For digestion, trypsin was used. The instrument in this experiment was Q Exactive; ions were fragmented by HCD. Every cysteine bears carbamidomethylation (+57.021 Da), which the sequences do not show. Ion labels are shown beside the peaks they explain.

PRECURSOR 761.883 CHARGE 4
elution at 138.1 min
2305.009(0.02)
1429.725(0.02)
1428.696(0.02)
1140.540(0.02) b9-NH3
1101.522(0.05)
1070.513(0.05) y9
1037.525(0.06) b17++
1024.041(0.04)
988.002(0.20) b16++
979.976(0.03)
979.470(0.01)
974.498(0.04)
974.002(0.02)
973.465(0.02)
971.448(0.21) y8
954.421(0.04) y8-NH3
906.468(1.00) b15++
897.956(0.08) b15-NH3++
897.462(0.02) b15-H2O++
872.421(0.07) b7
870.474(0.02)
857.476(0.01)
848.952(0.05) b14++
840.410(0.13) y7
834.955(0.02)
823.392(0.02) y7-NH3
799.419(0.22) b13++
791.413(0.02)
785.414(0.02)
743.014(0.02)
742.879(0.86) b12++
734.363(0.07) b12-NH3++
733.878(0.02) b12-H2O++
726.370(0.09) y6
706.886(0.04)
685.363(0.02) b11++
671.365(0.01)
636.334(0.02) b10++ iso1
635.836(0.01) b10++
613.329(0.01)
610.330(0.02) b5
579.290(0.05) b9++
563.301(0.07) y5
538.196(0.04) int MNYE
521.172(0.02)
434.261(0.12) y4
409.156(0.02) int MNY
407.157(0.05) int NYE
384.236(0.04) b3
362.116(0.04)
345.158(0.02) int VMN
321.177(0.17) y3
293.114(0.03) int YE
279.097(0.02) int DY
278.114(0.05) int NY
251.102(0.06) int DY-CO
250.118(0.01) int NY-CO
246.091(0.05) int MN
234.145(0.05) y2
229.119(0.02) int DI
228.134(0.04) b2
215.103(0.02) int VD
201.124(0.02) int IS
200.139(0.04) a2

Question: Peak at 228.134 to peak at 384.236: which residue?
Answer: The separation is 156.102, consistent with arginine (R) at residue mass 156.101.

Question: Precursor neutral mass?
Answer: Result 3043.503 Da; calc: (m/z − 1.00728) × 4.

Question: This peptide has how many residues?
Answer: Number of residues: 25.

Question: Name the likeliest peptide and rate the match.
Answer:
1. NIRPEFDREIVDIVDYVMNYEISSK, probability 0.99

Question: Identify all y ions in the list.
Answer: y2, y3, y4, y5, y6, y7, y8 and y9.

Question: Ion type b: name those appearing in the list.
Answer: b2, b3, b5, b7, b9, b10, b11, b12, b13, b14, b15, b16 and b17.

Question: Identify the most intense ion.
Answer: m/z 906.468: b15++, the first 15 residues (NIRPEFDREIVDIVD), charge 2+.